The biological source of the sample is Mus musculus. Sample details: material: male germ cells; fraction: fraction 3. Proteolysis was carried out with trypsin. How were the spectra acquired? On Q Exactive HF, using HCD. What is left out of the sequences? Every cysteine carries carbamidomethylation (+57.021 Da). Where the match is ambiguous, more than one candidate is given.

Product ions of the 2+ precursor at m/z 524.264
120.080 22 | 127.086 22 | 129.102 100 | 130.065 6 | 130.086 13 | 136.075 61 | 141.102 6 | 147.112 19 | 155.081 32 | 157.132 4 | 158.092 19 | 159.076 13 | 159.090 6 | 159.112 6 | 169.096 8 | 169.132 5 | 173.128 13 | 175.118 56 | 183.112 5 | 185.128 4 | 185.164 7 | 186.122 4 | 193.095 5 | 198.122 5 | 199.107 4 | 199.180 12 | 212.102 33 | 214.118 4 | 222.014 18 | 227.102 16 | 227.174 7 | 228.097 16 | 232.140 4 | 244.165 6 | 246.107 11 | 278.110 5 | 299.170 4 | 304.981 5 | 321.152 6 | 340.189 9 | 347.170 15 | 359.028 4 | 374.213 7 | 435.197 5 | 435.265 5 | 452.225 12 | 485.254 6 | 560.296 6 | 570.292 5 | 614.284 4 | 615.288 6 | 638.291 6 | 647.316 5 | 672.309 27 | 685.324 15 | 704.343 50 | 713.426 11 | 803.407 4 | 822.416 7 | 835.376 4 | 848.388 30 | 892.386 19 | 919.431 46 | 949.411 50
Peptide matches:
  KAYAEFYR, probability 99%
Formula: C50H70N12O13
Monoisotopic mass: 1046.5185 Da
Source protein: Cytochrome c oxidase subunit 6C (Cox6c, Q9CPQ1)
Residues: 48-55
Species: Mus musculus
Measured neutral mass: 1046.513 Da
Peak assignments:
m/z 136.075: immonium Y
m/z 175.118: y1
m/z 919.431: y7
m/z 848.388: y6
m/z 120.080: immonium F
m/z 158.092: y1-NH3
m/z 347.170: b6-NH3^2+
m/z 685.324: y5
m/z 321.152: y2-NH3
m/z 485.254: y3
m/z 183.112: b2-NH3
m/z 614.284: y4
Further peaks fit a co-eluting peptide: YDSRPGGYGYGYGR (3+, m/z 523.23): y2 232.140, y4 452.225, y5 615.288, y6 672.309, y8 892.386, y9 949.411